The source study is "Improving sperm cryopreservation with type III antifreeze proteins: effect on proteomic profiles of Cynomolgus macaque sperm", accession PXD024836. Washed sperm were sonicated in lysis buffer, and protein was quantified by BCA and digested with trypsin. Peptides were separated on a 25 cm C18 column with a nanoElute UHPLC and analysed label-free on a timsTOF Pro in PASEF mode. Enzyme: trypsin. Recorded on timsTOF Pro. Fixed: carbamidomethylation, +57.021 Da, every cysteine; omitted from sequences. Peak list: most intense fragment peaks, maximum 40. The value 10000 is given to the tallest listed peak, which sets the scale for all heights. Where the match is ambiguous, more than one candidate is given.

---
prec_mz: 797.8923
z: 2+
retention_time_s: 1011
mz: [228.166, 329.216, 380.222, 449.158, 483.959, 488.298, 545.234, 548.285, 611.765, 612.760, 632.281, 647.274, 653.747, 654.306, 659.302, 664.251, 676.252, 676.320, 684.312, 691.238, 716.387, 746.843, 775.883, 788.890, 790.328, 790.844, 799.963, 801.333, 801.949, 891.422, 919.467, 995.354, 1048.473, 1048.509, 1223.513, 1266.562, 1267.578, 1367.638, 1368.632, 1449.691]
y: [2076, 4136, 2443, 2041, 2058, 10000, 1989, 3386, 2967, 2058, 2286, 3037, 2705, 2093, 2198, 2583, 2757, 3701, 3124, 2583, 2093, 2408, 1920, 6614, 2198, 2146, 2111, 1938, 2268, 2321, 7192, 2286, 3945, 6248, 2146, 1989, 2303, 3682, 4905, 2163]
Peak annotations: 488.298: y4, 919.467: y8, 1048.509: y9 +E, 1266.562: y11 +SM, 1367.638: y12 +T, 684.312: y12 2+, 228.166: b2 +KV, 329.216: b3 +T, 676.320: b6 +SME, 891.422: b8 +SQ, 611.765: b11 2+ +TDD, 1449.691: y13-NH3, 659.302: b6-NH3, 545.234: b10-H2O 2+, 788.890: precursor-H2O 2+, 1368.632: y12 iso1
Candidates:
1. KVTSMESQTDDIIK	99%
Calculated monoisotopic mass: 1593.7920 Da
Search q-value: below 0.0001
Observed mass: 1593.770 Da
Residues whose order the peaks leave open: K1-V2, S4-M5, S7-Q8, T9-D10, I12-K14